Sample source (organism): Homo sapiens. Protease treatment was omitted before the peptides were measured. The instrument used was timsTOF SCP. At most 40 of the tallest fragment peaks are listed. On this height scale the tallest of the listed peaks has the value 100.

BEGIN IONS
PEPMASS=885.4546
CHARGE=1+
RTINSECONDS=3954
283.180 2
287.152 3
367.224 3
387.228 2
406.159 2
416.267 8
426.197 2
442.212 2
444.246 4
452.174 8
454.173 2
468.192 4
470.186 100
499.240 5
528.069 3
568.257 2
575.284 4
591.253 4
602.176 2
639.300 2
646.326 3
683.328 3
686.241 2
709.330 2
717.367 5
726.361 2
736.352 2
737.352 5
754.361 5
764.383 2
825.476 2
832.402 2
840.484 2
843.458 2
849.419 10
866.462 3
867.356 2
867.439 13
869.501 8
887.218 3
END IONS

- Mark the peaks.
  y4 = 387.228, b5 = 442.212, y5 = 444.246, b6 = 499.240, y6 = 575.284, y7 = 646.326, b8 = 683.328, y8 = 717.367, a9 = 726.361, b9-H2O = 736.352, b9 = 754.361, precursor-H2O = 867.439

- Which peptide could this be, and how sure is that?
  PAAAMGPSAL [99%]